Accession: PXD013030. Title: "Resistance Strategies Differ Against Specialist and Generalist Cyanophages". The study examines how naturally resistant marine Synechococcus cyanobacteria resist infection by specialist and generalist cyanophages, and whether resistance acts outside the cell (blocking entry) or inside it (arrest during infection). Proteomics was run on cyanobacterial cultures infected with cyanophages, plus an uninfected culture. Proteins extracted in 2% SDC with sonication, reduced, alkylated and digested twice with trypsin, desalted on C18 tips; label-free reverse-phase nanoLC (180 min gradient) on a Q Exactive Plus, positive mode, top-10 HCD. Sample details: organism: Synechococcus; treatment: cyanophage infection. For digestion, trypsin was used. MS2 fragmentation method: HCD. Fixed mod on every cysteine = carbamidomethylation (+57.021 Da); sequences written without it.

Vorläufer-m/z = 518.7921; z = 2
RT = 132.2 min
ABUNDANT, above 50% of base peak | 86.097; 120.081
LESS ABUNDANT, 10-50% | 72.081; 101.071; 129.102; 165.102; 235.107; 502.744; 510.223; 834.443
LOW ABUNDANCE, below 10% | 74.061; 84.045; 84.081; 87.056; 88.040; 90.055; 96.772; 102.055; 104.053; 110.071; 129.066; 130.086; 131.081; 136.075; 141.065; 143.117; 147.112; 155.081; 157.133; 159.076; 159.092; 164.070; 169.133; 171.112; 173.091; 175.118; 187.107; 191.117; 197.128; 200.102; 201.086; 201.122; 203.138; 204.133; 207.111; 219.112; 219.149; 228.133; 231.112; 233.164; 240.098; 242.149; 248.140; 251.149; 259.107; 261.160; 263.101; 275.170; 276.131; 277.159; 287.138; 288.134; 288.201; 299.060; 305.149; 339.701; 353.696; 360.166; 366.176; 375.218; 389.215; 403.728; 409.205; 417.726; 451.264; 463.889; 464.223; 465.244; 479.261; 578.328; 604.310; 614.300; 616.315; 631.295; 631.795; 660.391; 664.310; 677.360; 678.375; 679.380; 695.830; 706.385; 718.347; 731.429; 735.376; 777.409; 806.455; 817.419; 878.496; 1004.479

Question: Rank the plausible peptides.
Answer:
  LHDLVQAGLA [99%]

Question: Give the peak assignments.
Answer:
m/z 72.081: imm. V
m/z 84.045: imm. Q-NH3
m/z 86.097: imm. L/I
m/z 88.040: imm. D
m/z 90.055: y1
m/z 101.071: imm. Q
m/z 110.071: imm. H
m/z 203.138: y2
m/z 242.149: y3-H2O
m/z 251.149: b2
m/z 353.696: b6++
m/z 366.176: b3
m/z 389.215: b7++
m/z 417.726: b8++
m/z 451.264: a4
m/z 465.244: internal HDLV
m/z 479.261: b4
m/z 578.328: b5
m/z 706.385: b6
m/z 806.455: a8
m/z 817.419: b8-NH3
m/z 834.443: b8

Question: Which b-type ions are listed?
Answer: b2, b3, b4, b5, b6, b7 and b8.

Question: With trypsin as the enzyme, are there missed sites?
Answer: None.

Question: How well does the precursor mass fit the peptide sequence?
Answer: Calculated m/z: 518.7929; error: -1.6 ppm.